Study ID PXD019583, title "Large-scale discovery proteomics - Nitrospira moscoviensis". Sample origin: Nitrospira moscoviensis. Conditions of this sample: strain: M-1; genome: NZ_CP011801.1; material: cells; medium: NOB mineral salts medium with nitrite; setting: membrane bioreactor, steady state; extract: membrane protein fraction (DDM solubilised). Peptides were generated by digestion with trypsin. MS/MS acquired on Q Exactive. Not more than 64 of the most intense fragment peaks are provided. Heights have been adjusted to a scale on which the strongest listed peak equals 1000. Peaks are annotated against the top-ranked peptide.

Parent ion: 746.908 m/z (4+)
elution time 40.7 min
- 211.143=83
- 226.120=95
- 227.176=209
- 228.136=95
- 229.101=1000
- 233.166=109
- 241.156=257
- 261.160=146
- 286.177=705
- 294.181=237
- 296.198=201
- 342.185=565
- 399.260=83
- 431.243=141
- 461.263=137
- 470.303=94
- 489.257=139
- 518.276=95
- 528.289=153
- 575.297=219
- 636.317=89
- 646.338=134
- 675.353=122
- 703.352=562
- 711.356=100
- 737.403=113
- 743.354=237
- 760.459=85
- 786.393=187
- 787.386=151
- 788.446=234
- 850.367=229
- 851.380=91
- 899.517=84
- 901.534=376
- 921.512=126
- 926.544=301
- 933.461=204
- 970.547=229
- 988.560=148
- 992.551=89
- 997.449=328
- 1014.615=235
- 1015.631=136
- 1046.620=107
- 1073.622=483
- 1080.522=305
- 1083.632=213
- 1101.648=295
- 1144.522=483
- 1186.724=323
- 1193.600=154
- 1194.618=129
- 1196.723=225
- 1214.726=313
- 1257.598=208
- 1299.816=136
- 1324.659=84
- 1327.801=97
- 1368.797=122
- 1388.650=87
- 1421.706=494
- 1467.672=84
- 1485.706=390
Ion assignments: 294.181 is y2+ | 431.243 is y3+ | 518.276 is y4+ | 575.297 is y5+ | 646.338 is y6+ | 703.352 is y7+ | 997.449 is y9+ | 1144.522 is y10+ | 1257.598 is y11+ | 1388.650 is y12+ | 1485.706 is y13+ | 743.354 is y13++ | 286.177 is b3+ | 399.260 is b4+ | 470.303 is b5+ | 926.544 is b9+ | 1073.622 is b10+ | 786.393 is y8-CH4SO+ | 933.461 is y9-CH4SO+ | 1080.522 is y10-CH4SO+ | 1324.659 is y12-CH4SO+ | 1421.706 is y13-CH4SO+ | 1467.672 is y13-H2O+ | 711.356 is y13-CH4SO++ | 1368.797 is b13-H2O+ | 342.185 is int IPM | 489.257 is int PMLF
Candidates: {"TALLASRVNFLLSIPMLFFM(+15.99)GAGSHFK": "secure, 99%"}
Mods: oxidation on M20 | Chemical formula: C140H218N34O34S2 | Intensity explained: 50% | Bond coverage: 16 of 26 | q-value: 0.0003 | From protein: Urate oxidase N-terminal domain-containing protein (NITMOv2_4065, A0A0K2GHX6) | Measured neutral mass: 2983.603 Da | Stretches of unproven order: T1-L3, S6-N9, L11-I14, F19-M20, F26-K27